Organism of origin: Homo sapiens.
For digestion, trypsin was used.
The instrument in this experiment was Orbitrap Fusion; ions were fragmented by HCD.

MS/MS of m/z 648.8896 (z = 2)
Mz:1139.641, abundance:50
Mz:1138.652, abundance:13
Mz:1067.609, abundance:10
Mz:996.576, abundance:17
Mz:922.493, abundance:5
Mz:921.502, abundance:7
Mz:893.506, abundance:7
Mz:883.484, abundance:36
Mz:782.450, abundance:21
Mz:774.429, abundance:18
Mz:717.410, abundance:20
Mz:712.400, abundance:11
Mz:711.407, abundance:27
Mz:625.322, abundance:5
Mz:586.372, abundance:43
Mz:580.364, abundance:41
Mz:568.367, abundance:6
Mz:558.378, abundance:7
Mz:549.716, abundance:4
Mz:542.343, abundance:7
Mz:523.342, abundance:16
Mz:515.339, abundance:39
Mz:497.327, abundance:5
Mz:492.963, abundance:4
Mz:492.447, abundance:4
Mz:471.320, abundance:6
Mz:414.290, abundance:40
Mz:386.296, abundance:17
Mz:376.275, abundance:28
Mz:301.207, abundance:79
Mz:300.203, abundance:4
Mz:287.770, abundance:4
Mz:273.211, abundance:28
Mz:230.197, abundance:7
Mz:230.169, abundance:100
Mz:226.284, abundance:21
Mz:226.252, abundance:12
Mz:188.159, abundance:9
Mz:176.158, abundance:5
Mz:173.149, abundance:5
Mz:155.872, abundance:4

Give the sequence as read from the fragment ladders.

Converting the precursor at m/z 648.8896 (2+) to neutral mass gives 1295.765 Da.

The y series is read from the C-terminus and starts from water plus a proton (19.018):
y1 376.275: +357.257 = K(+229.16)
y2 523.342: +147.067 = F
y3 580.364: +57.022 = G
y4 711.407: +131.043 = M
y5 782.450: +71.043 = A
y6 883.484: +101.034 = T
y7 996.576: +113.092 = L/I
Interval from the last y ion to the full peptide (MH+): 300.20 = A with the terminal +229.16

Beginning at a proton (1.007), read the b ions from the N-terminus:
b1 301.207: +300.200 = A with the terminal +229.16
b2 414.290: +113.083 = L/I
b3 515.339: +101.049 = T
b4 586.372: +71.033 = A
b5 717.410: +131.038 = M
b6 774.429: +57.019 = G
b7 921.502: +147.073 = F
MH+ minus water minus the last b ion: 357.26 = K(+229.16)

[+229.1629]-AITAMGFK[+229.1629] matches; calculated mass 1295.768 Da. The masses do not tell L from I, so that choice is not read from the ladders.

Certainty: almost certain
Assignments:
* 230.169 = intact tag
* 301.207 = b1
* 586.372 = b4
* 580.364 = y3
* 414.290 = b2
* 515.339 = b3
* 883.484 = y6
* 273.211 = a1
* 376.275 = y1
* 711.407 = y4
* 782.450 = y5
* 717.410 = b5
* 774.429 = b6
* 996.576 = y7
* 386.296 = a2
* 523.342 = y2
* 558.378 = a4
* 921.502 = b7
* 893.506 = a7
* 568.367 = b4-H2O
* 497.327 = b3-H2O